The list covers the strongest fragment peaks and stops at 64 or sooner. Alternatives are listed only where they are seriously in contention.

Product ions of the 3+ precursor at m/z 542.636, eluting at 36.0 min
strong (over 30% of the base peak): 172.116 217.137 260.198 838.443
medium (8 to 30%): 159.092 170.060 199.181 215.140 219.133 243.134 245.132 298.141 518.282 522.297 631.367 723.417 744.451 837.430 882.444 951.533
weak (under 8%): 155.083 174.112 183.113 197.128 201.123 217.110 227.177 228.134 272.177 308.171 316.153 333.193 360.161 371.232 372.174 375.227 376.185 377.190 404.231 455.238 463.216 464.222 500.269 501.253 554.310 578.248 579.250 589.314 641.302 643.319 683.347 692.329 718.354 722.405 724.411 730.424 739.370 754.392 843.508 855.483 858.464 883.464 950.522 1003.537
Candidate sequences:
1. IGHFVEAQILEELK (very strong)
Modifications: none
Monoisotopic mass: 1624.8825 Da
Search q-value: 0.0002
Precursor neutral mass: 1624.886 Da
Residues the ladder does not order: I1-H3, L13-K14
Ions assigned: [(260.198, "y2"), (518.282, "y4"), (631.367, "y5"), (744.451, "y6"), (308.171, "b3"), (455.238, "b4"), (554.310, "b5"), (683.347, "b6"), (754.392, "b7"), (882.444, "b8"), (371.232, "y3-H2O"), (500.269, "y4-H2O"), (501.253, "y4-NH3"), (855.483, "y7-NH3"), (372.174, "internal LEE"), (376.185, "internal FVE")]
Probably mixed in: MIDSIFDIK/2 at m/z 541.28, with b2 245.132, b3 360.161, y6 722.405, y7 837.430, y8 950.522

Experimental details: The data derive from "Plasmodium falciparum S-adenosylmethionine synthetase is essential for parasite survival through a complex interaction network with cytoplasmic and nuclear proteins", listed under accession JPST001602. Biotin labelling (50 µM); streptavidin bead enrichment; SP3 tryptic digestion; nanoLC on HSS-T3 C18 with a 40-min gradient; Orbitrap Exploris 480 positive-mode DDA Top10; label-free quantification in MaxQuant; three technical replicates. Conditions of this sample: organism: Plasmodium falciparum; strain: NF54; extract: streptavidin pull-down of biotinylated proteins; method: nanoLC-MS/MS Orbitrap Exploris 480 DDA positive mode. Enzyme: trypsin. Precursors were fragmented using HCD.